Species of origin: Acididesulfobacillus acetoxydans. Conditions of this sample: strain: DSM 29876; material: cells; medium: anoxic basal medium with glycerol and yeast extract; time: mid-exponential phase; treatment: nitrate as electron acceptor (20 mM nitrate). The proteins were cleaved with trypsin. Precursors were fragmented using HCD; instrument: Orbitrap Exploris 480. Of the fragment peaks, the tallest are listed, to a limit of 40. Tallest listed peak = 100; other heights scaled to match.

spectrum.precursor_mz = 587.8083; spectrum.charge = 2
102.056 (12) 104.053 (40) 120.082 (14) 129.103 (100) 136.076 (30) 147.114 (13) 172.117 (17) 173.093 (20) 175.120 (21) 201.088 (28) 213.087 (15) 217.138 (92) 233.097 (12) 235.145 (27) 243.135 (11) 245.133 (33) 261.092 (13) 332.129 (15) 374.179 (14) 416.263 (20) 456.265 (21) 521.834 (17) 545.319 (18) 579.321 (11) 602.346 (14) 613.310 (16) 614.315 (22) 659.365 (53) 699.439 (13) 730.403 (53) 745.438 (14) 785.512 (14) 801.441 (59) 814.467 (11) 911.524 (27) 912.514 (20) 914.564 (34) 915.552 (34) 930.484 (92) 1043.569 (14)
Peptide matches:
1. MLEAAGWGLAR (99%)
Modified residues: none
Molecular formula: C52H83N15O14S
Theoretical neutral mass: 1173.5965 Da
Cleavages seen: 8 of 10
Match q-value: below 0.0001
Protein: N-acetylglucosamine-6-phosphate deacetylase (DEACI_2009, A0A8S0W901)
Protein's organism: Acididesulfobacillus acetoxydans
Order not shown by the fragments: G8-A10
Labelled peaks: E immonium at 102.056 | M immonium at 104.053 | internal EA-CO at 173.093 | y1+ at 175.120 | internal EA at 201.088 | a2+ at 217.138 | internal LE at 243.135 | b2+ at 245.133 | b3+ at 374.179 | y4+ at 416.263 | y5+ at 602.346 | y6+ at 659.365 | y7+ at 730.403 | y8+ at 801.441 | y9+ at 930.484 | y10+ at 1043.569